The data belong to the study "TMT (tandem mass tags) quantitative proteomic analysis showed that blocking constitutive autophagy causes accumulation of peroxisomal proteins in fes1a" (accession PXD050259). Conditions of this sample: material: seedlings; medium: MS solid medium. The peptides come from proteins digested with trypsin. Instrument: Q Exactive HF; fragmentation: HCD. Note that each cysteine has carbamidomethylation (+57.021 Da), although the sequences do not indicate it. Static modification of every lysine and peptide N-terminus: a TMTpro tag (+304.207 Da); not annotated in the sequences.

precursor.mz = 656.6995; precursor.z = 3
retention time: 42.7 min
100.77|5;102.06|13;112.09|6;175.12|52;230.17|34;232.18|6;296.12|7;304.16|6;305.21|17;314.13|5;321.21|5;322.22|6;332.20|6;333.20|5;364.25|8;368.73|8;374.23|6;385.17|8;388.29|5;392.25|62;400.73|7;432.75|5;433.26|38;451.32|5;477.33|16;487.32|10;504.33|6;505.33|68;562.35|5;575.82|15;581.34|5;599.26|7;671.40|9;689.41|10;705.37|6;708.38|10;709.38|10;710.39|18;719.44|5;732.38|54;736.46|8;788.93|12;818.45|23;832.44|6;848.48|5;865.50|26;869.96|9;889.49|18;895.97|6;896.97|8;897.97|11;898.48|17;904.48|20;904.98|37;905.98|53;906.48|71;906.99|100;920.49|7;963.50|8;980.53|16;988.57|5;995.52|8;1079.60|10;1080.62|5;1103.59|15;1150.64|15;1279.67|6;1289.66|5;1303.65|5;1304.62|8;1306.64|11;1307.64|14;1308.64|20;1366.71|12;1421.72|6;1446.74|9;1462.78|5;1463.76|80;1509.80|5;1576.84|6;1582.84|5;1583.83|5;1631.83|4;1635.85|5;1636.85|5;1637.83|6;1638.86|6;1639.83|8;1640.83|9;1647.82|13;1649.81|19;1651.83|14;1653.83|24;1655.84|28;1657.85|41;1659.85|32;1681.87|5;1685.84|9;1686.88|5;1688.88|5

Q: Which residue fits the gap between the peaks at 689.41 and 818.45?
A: They sit 129.04 apart, and that matches glutamate (E) (residue mass 129.04).

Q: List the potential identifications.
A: SLPSEAVDEKER, probability 99%

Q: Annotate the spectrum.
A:
m/z 102.06: immonium E
m/z 112.09: immonium R-NH3
m/z 175.12: y1
m/z 296.12: int. PSE-H2O
m/z 304.16: y2
m/z 305.21: whole tag
m/z 314.13: int. PSE
m/z 364.25: a1
m/z 368.73: y3++
m/z 385.17: int. PSEA
m/z 392.25: b1
m/z 433.26: y4++
m/z 477.33: a2
m/z 487.32: b2-H2O
m/z 505.33: b2
m/z 562.35: int. EK
m/z 575.82: y7++
m/z 599.26: int. PSEAVD
m/z 671.40: b4-H2O
m/z 689.41: b4
m/z 719.44: y3-NH3
m/z 732.38: y10++
m/z 736.46: y3
m/z 788.93: y11++
m/z 818.45: b5
m/z 848.48: y4-NH3
m/z 865.50: y4
m/z 889.49: b6
m/z 963.50: y5-NH3
m/z 980.53: y5
m/z 1079.60: y6
m/z 1103.59: b8
m/z 1150.64: y7
m/z 1279.67: y8
m/z 1366.71: y9
m/z 1446.74: y10-NH3
m/z 1463.76: y10
m/z 1576.84: y11

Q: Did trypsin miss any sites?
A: 1 altogether: after K10.

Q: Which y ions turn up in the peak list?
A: y1, y2, y3, y4, y5, y6, y7, y8, y9, y10 and y11.